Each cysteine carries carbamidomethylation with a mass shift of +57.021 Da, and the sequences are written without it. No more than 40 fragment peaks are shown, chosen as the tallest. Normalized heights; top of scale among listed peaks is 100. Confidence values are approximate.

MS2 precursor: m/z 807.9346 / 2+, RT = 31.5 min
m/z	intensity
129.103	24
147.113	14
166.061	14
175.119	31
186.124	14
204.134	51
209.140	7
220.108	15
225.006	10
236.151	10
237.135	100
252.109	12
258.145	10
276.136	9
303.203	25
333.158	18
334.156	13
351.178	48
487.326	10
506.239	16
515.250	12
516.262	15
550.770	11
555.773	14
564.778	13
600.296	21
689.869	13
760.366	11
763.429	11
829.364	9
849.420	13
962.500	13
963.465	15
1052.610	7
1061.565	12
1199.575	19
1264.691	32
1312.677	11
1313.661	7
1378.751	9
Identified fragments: 147.113 is y1, 204.134 is y2, 303.203 is y3, 487.326 is y5, 1052.610 is y10, 1264.691 is y12, 1378.751 is y13, 689.869 is y13^2, 237.135 is b2, 351.178 is b3, 829.364 is b7, 564.778 is b10^2, 1199.575 is b11, 600.296 is b11^2, 1312.677 is b12, 129.103 is y1-H2O, 186.124 is y2-H2O, 334.156 is b3-NH3, 506.239 is b9-H2O^2, 555.773 is b10-H2O^2, 209.140 is a2, 252.109 is int HN
Peptide: VHNPDHEVTVALVGK
P(correct): 99%
Other possibilities: -
PTMs: none | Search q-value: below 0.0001 | Neutral mass: 1613.855 Da

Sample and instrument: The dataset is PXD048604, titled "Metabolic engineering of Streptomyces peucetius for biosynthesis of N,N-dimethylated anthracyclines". Organism(s): Streptomyces peucetius subsp. caesius. Protease for the digest: trypsin. Note that the data were acquired on Q Exactive HF with HCD fragmentation.